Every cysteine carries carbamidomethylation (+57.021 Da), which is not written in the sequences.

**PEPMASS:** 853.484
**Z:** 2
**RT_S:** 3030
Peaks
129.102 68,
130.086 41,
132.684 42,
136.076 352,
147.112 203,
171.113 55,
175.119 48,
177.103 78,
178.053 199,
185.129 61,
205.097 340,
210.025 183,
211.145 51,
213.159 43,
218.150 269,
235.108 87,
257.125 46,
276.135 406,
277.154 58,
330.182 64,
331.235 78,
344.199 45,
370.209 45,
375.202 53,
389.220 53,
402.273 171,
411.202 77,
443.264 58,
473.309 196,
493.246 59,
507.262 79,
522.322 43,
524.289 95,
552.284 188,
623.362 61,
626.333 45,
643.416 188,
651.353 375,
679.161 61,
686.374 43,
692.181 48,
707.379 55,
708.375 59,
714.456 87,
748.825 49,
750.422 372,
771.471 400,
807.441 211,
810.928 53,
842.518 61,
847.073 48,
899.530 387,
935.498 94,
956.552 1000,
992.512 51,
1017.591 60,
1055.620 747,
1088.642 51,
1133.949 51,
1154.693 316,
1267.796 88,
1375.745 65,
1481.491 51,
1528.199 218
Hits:
* GFAYLVVGGAGAGLAAIAK 0.99
Elemental formula: C80H128N20O21; Calculated monoisotopic mass: 1704.9563 Da; Explained intensity: 78%; Backbone bonds with an ion: 16 of 18; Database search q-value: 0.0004; Species: Dictyostelium discoideum; Precursor neutral mass: 1704.953 Da; Stretches of unproven order: G1-F2, G13-L14
What each peak is:
y1-H2O: 129.102
y1-NH3: 130.086
Y immonium: 136.076
y1: 147.112
int. GL: 171.113
a2: 177.103
int. LA: 185.129
b2: 205.097
int. LV: 213.159
y2: 218.150
int. AY: 235.108
int. GAGA: 257.125
b3: 276.135
int. YL: 277.154
y3: 331.235
y4: 402.273
y5: 473.309
a5: 524.289
b5: 552.284
y7: 643.416
b6: 651.353
y8: 714.456
b7: 750.422
y9: 771.471
b8: 807.441
y10: 842.518
y11: 899.530
b10: 935.498
y12: 956.552
b11: 992.512
y13: 1055.620
y14: 1154.693
y15: 1267.796
b16: 1375.745

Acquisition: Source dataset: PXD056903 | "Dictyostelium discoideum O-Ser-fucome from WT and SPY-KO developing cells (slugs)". The sample under study is from Dictyostelium discoideum. Conditions of this sample: strain: AX3; genotype: wild type; treatment: immunoprecipitation with anti-O-Ser-fucose antibody; extract: anti-FOS immunoprecipitate. Digestion enzyme: trypsin. Acquired on Q Exactive Plus with HCD.